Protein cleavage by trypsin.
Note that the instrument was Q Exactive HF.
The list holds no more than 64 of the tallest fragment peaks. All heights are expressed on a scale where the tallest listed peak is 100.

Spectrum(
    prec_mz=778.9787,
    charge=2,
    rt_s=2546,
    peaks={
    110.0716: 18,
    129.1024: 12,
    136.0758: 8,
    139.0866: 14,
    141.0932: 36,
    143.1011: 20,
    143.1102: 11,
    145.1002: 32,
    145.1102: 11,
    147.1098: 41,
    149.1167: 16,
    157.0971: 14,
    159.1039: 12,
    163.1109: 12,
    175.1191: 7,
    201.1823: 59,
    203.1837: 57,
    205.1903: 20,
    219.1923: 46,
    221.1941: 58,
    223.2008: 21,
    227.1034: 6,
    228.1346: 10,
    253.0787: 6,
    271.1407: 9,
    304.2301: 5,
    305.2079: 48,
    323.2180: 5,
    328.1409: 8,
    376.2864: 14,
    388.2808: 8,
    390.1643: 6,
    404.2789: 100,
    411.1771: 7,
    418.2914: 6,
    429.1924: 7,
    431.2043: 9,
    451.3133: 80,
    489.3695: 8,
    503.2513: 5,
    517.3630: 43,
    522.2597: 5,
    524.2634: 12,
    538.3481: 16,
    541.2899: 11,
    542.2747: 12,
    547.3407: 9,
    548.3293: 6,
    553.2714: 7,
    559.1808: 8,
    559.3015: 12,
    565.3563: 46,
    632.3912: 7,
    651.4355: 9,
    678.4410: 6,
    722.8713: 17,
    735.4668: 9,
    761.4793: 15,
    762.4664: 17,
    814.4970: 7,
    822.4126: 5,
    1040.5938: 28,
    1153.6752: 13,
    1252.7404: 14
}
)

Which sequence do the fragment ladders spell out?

The uncharged mass of the precursor at m/z 778.9787 (2+) is 1555.943 Da.

From the C-terminus, the y series, with water plus one proton (19.018) as its origin:
y1 451.3133: +432.2955 = K(+304.21)
y2 538.3481: +87.0348 = S
y3 651.4355: +113.0874 = L/I
y4 814.4970: +163.0615 = Y
y6 1040.5938: +226.0968 = a gap, perhaps E + P
y7 1153.6752: +113.0814 = L/I
Gap from the last y ion to MH+: 403.27 = V with the terminal +304.21

Beginning at a proton (1.007), read the b ions from the N-terminus:
b1 404.2789: +403.2716 = V with the terminal +304.21
b2 517.3630: +113.0841 = L/I

The steps fix (itraq8)-VL{226.0968}YLSK(itraq8), where a mass stands for residues that they leave open. Mass does not tell L from I, so L stands for either.

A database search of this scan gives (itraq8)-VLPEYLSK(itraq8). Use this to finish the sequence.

PE weighs 226.095, for the gap of 226.0968.
Its calculated mass is 1555.944 Da, and the precursor gives 1555.943.

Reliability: 99%
Marked peaks: Imm-Y (136.0758), a(1)+ (376.2864), PEY internal (390.1643), b(1)+ (404.2789), y(1)+ (451.3133), a(2)+ (489.3695), LPEY internal (503.2513), b(2)+ (517.3630), y(2)+ (538.3481), y(3)+ (651.4355), y(4)+ (814.4970), y(6)+ (1040.5938), y(7)+ (1153.6752)